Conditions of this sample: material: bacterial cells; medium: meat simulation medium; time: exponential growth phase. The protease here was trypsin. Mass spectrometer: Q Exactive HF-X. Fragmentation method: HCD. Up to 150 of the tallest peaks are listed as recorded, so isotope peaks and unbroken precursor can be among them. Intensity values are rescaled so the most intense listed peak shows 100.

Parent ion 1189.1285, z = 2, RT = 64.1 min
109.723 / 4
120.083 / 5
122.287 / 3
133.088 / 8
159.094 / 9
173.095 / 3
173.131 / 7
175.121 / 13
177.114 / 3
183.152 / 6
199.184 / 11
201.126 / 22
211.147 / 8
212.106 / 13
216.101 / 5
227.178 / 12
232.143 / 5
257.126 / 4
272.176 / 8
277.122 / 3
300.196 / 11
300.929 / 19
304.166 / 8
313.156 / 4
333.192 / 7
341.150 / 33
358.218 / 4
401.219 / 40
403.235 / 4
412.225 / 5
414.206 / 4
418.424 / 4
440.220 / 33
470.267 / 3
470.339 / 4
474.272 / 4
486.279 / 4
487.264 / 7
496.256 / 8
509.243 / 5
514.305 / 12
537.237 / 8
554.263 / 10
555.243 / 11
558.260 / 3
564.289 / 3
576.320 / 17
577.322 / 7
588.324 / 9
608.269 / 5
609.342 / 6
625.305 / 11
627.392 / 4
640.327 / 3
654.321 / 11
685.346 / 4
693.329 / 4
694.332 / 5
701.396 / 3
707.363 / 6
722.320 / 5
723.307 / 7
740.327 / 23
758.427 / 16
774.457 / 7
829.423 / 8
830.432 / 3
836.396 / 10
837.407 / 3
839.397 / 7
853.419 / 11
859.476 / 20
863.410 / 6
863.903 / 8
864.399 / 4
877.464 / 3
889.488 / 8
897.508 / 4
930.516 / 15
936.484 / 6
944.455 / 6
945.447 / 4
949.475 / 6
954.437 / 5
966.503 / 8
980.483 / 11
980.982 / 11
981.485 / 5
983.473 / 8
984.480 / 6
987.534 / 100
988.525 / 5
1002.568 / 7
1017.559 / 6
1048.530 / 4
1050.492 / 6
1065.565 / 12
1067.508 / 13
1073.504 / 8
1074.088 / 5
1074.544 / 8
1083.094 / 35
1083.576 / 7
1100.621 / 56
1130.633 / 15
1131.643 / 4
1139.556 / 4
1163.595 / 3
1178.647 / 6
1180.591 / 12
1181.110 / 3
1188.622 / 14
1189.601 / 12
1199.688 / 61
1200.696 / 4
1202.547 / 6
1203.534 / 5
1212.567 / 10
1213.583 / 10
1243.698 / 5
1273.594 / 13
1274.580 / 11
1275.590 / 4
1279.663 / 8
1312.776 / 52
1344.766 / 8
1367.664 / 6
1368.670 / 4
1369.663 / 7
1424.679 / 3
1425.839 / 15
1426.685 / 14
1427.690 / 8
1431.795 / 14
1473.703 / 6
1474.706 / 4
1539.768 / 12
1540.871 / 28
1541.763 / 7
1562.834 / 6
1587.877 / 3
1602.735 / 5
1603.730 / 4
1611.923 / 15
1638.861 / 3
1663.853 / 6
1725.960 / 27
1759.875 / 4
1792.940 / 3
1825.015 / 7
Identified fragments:
  120.083 imm. F
  173.095 b2
  175.121 y1
  304.166 y2
  401.219 y3
  514.305 y4
  627.392 y5
  774.457 y6
  889.488 y7
  1002.568 y8
  1130.633 y9
  1131.643 y9 isotope
  1344.766 y11
  1431.795 y12
Candidates:
1. TAMGIEETLSTIQLDFLLPER, probable
Modified residues: none
Chemical formula: C105H173N25O35S
Monoisotopic mass: 2376.2247 Da
Error: +7.5 ppm
Source protein: Threonine--tRNA ligase (thrS, A0A2R7ZZW9)
Protein positions: 478-498
Observed mass: 2376.242 Da
Stretches of unproven order: T1-A2, M3-L9, T11-I12